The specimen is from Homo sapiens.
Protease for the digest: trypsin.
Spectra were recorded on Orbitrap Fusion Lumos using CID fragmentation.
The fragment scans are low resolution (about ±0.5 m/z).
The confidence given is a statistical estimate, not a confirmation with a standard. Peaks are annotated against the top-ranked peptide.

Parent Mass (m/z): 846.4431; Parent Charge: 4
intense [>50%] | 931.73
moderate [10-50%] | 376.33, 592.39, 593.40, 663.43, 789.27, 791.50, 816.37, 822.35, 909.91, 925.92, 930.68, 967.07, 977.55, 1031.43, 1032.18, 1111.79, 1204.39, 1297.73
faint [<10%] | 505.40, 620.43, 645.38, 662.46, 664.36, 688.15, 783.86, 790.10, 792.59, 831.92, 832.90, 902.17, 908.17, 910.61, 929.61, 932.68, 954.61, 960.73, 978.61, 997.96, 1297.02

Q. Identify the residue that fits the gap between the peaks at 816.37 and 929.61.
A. A residue mass of 113.08, that of leucine or isoleucine (L/I), matches the observed gap of 113.24.

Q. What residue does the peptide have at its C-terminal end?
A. Lysine (K).

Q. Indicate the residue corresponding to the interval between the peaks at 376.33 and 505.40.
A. Delta = 129.07; match: glutamate (E) (residue mass 129.04).

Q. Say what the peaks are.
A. {"y3": 592.39, "b13^2": 789.27, "b17^2": 1031.43, "y4": 663.43, "b6": 816.37, "b15^2": 909.91, "y5": 791.50, "y1": 376.33, "y3 isotope": 593.40, "y7": 977.55, "y2": 505.40, "b7": 929.61, "y15^2": 960.73, "y4 isotope": 664.36, "b22^2": 1297.02, "b4": 620.43, "y5 isotope": 792.59, "y7 isotope": 978.61, "y4-H2O": 645.38}

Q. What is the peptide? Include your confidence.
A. (+229.16)-GFGEPVLPRPPSLIQNEC(+57.02)GQGEQASEK(+229.16)
Match confidence: very high, 99%